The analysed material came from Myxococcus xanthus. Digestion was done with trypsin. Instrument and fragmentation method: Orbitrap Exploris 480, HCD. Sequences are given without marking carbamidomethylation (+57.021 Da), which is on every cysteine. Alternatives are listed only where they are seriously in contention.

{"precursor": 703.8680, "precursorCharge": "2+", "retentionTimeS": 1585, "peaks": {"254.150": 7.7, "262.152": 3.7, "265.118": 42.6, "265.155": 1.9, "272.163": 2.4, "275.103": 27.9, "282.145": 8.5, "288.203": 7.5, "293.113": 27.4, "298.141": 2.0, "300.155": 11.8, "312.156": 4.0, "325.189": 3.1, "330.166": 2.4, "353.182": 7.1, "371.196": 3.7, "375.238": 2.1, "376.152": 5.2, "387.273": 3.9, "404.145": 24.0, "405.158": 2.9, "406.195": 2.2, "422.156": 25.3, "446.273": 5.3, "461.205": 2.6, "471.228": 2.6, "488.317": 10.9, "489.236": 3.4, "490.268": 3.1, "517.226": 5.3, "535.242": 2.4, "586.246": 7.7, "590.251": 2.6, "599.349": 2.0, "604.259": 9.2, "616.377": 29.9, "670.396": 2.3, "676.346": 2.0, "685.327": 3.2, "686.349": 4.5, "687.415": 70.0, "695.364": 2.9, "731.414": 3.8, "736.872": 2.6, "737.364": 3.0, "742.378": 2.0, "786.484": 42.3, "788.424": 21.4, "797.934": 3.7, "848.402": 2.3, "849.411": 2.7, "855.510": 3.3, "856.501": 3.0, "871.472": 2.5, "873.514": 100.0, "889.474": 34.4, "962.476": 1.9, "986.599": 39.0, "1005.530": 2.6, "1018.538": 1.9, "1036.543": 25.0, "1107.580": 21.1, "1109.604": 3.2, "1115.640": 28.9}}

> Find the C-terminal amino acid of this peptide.
Arginine, symbol R.

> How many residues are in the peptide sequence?
14 residues.

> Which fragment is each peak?
y2 (262.152); y3 (375.238); y4 (446.273); y6 (616.377); y8 (788.424); y9 (889.474); y10 (1036.543); y11 (1107.580); b3 (300.155); b4 (371.196); y6-NH3 (599.349); y9-H2O (871.472); y10-H2O (1018.538); b3-H2O (282.145); b4-H2O (353.182); a3 (272.163)

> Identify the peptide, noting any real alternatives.
EGIAFTGDGIALSR
Confidence: 99%
Looks chimeric with: EYELSVAQTVLR, charge 2, m/z 704.38; its peaks: y2 (288.203); b2 (293.113); y3 (387.273); b3 (422.156); y4 (488.317); b4 (535.242); y6 (687.415); y7 (786.484); y8 (873.514); y9 (986.599); y10 (1115.640)